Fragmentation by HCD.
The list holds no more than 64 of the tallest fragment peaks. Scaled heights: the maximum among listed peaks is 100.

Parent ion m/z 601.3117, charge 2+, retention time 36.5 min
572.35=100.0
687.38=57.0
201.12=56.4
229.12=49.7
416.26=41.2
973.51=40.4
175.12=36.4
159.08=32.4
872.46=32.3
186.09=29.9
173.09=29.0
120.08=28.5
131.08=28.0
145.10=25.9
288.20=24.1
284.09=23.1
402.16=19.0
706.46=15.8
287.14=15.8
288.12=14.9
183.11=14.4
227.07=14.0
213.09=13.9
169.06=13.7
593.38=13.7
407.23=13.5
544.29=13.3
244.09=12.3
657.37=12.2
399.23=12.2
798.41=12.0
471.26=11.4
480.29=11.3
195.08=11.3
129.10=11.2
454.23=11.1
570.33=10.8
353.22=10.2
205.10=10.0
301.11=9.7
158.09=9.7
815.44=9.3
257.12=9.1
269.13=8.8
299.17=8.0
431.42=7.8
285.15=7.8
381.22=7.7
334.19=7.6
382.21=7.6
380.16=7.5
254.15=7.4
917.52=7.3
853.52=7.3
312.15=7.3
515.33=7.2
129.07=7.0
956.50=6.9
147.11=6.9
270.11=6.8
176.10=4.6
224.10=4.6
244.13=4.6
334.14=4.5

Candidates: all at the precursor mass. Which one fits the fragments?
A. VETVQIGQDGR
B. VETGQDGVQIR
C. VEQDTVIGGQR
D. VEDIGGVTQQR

B: VETGQDGVQIR.

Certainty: almost certain
Peaks accounted for:
int. TG-CO: 131.08
y1-NH3+: 158.09
int. TG: 159.08
y1+: 175.12
int. GQ: 186.09
a2+: 201.12
b2+: 229.12
int. QD: 244.09
int. TGQ-H2O: 269.13
int. ETG-H2O: 270.11
int. GVQ: 285.15
int. TGQ: 287.14
int. ETG: 288.12
y2+: 288.20
int. GQD: 301.11
b3-H2O+: 312.15
int. TGQD: 402.16
y3+: 416.26
y4+: 515.33
y5+: 572.35
y6+: 687.38
y7-NH3+: 798.41
y7+: 815.44
y8+: 872.46
y9+: 973.51